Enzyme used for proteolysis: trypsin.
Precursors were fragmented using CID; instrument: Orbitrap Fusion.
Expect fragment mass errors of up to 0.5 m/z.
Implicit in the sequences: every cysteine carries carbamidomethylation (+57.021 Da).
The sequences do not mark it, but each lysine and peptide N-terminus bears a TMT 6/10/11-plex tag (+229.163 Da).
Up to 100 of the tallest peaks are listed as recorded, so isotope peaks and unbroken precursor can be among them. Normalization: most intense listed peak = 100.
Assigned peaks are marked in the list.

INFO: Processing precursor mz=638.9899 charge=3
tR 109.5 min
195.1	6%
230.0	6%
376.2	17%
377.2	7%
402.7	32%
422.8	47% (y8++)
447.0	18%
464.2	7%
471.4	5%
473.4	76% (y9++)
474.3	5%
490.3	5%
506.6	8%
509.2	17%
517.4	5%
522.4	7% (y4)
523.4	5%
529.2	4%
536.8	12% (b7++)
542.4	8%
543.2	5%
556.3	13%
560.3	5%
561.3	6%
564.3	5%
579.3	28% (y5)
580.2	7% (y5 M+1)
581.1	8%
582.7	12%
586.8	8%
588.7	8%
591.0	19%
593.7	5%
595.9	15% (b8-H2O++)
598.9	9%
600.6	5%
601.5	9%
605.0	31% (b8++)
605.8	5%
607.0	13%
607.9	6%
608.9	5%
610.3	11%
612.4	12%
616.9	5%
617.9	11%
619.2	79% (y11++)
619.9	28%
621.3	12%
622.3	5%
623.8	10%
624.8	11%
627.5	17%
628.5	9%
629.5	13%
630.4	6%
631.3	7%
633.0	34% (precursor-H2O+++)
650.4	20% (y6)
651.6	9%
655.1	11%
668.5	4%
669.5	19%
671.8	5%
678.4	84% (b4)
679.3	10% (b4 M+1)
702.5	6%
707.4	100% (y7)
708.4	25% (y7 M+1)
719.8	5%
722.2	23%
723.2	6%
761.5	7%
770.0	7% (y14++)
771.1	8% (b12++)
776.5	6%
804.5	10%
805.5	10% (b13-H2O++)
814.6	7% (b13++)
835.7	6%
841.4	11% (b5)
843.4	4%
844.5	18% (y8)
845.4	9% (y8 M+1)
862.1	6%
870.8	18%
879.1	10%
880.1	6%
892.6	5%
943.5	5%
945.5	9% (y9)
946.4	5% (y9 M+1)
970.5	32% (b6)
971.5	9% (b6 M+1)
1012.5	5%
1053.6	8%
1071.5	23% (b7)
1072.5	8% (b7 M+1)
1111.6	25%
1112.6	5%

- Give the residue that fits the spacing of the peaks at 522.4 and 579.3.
  The residue matching the gap of 56.9 is glycine (G), residue mass 57.0.

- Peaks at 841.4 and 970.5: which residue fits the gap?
  Gap of 129.1 observed, consistent with residue mass 129.0 for glutamate (E).

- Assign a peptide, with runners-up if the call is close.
  FVSDYETHGAGFSIR
Certainty: confident, 99%
Could also be: none